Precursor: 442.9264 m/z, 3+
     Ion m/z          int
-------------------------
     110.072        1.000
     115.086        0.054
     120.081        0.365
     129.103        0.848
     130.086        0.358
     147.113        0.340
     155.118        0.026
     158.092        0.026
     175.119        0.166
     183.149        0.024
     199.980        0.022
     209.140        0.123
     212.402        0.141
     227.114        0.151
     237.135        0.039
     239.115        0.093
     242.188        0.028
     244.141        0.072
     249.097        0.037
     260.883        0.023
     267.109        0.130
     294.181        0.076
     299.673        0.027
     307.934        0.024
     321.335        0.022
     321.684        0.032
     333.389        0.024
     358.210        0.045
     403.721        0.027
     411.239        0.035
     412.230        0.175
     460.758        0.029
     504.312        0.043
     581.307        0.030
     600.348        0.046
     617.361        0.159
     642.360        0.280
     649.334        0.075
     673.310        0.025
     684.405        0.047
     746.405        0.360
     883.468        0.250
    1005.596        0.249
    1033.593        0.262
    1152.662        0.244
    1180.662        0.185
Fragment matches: 120.081 is imm F, 129.103 is y1-H2O, 130.086 is y1-NH3, 147.113 is y1, 227.114 is b2-NH3, 244.141 is b2, 294.181 is y2, 299.673 is b5++, 403.721 is b7-NH3++, 412.230 is b7++, 460.758 is b8++, 1005.596 is a9, 1033.593 is b9, 1152.662 is a10, 1180.662 is b10
Potential peptides:
- SRPTRPQPLFK [0.99]
Modifications: none; Formula: C60H99N19O15; Calculated monoisotopic mass: 1325.7568 Da; Matched intensity: 50%; Bond coverage: 6 of 10; From protein: CTP synthase (pyrG, P13242); Location: 512-522; Organism: Bacillus subtilis; Observed mass: 1325.757 Da

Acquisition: Origin (species): Bacillus subtilis subsp. subtilis str. 168. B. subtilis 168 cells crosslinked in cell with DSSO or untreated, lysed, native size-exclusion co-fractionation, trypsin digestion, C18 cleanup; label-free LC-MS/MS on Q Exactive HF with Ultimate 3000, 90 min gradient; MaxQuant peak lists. Conditions of this sample: strain: 168. Enzyme used for proteolysis: trypsin.